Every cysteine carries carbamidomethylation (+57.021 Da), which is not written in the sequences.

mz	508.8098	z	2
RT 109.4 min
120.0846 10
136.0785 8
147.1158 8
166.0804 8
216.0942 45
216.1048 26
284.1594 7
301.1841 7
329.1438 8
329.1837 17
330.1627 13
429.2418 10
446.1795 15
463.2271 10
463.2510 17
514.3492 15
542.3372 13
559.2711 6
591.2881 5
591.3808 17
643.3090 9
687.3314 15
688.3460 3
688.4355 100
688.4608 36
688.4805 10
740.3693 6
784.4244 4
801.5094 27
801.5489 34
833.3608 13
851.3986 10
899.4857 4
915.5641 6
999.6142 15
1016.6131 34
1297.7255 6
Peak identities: b2 at 216.0942, a3 at 301.1841, b3 at 329.1837, y5 at 591.3808, y6 at 688.4355, y7 at 801.5094, y8 at 915.5641, p at 1016.6131
Putative peptide: TNLPIFALK
How sure: 0.98
Modifications: none
Explained intensity: 42%
Bonds covered: 4 of 8
Species: Fasciola hepatica
Measured neutral mass: 1015.605 Da

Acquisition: The sample originates from Fasciola hepatica. Recorded for this sample: material: extracellular vesicles from excretory-secretory products; time: adult stage, 5 h culture; extract: gravity flow dialysis isolation. Cleavage enzyme: trypsin.